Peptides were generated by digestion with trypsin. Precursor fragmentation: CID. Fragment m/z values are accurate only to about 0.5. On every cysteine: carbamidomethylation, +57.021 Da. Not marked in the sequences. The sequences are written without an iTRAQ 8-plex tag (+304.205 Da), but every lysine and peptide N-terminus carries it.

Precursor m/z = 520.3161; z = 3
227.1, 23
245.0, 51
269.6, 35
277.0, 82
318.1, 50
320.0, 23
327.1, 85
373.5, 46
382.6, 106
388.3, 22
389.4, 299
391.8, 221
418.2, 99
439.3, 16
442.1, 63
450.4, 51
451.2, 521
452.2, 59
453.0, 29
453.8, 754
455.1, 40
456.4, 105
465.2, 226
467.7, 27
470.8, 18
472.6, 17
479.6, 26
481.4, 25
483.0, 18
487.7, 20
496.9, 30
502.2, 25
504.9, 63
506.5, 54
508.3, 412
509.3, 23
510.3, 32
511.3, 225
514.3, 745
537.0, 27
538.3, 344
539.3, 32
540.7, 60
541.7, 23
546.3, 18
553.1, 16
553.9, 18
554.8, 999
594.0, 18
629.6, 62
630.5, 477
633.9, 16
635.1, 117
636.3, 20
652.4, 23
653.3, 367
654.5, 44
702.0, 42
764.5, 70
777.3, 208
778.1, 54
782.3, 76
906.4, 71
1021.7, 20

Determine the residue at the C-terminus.
Lysine, symbol K.

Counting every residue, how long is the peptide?
Residues: 8.

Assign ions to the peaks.
y1 +K (451.2), y2 +S (538.3), y2(2+) (269.6), y3 +D (653.3), y3(2+) (327.1), y4 +E (782.3), y4(2+) (391.8), y5(2+) +F (465.2), b1 +L (418.2), b3 +VI (630.5), b4 +F (777.3), b4(2+) (389.4), b5 +E (906.4), b5(2+) (453.8), b6(2+) +D (511.3), b7(2+) +S (554.8), y4-H2O(2+) (382.6), y5-H2O(2+) (456.4), b6-H2O(2+) (502.2), parent-H2O(3+) (514.3), y1 iso1 (452.2), y2 iso1 (539.3), y3 iso1 (654.5), b4 iso1 (778.1)

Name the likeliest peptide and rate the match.
LVIFEDSK [99%]

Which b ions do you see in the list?
b1, b3, b4, b5, b6 and b7.